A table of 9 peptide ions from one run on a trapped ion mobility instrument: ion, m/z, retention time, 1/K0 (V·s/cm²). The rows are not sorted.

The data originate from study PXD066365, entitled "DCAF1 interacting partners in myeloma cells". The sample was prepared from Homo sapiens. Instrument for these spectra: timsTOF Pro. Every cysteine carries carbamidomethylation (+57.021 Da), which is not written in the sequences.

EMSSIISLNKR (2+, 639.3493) RT 55.2 min; 1/K0 = 0.942
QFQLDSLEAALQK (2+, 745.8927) RT 94.9 min; 1/K0 = 1.008
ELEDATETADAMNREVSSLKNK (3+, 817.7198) RT 76.1 min; 1/K0 = 0.945
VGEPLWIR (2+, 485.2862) RT 50.9 min; 1/K0 = 0.835
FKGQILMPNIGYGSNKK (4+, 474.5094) RT 65.3 min; 1/K0 = 0.818
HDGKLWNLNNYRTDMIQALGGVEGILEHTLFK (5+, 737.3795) RT 116.1 min; 1/K0 = 0.997
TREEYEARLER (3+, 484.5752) RT 33.9 min; 1/K0 = 0.763
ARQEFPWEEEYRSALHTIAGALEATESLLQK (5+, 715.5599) RT 118.7 min; 1/K0 = 0.947
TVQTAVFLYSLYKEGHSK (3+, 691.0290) RT 84.6 min; 1/K0 = 0.908